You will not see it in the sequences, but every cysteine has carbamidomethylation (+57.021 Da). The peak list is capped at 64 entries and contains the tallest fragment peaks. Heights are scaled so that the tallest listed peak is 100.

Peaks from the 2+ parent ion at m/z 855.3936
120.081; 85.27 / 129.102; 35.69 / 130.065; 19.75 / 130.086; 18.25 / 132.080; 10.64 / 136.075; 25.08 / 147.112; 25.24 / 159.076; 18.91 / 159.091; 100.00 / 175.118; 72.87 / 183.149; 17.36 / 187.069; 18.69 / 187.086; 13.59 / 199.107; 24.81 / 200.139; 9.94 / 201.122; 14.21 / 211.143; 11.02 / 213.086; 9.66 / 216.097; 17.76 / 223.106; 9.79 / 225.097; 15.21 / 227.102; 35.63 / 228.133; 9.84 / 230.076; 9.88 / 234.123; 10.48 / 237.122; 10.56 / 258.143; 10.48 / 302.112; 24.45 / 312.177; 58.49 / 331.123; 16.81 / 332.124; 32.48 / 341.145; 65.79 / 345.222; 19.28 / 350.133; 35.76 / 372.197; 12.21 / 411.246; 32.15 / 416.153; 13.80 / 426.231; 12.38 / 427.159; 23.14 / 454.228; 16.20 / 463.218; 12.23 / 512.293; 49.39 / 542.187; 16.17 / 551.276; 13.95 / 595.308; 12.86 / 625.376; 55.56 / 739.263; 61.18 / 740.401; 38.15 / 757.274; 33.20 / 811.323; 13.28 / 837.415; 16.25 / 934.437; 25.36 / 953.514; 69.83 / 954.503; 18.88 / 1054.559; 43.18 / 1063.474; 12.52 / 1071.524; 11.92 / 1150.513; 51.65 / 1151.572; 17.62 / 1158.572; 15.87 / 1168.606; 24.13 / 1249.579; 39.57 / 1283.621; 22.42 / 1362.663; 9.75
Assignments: 175.12 -> y1, 312.18 -> y2, 411.25 -> y3, 512.29 -> y4, 625.38 -> y5, 740.40 -> y6, 953.51 -> y8, 1054.56 -> y9, 1168.61 -> y10, 1283.62 -> y11, 427.16 -> b3, 542.19 -> b4, 757.27 -> b6, 837.42 -> y7-NH3, 1151.57 -> y10-NH3, 739.26 -> b6-H2O, 213.09 -> a2, 201.12 -> internal-TV, 216.10 -> internal-NT, 230.08 -> internal-DN, 302.11 -> internal-WD, 331.12 -> internal-DNT, 416.15 -> internal-WDN, 159.09 -> imm W
Likeliest peptide: [Gln->pyro-Glu]-QEWDNTVNDLTVHR, near certain
Formula: C73H108N22O26
Calculated mass: 1708.7805 Da
Explained intensity: 49%
Cleavages seen: 10 of 13
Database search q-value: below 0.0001
Protein's organism: Mus musculus
Residues the ladder does not order: Q1-W3, V7-N8

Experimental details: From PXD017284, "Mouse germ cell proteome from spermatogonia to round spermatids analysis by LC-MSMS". Species: Mus musculus. Sample conditions: material: male germ cells; fraction: fraction 1. Proteolytic enzyme: trypsin. Fragmentation by HCD; spectra measured on Q Exactive HF.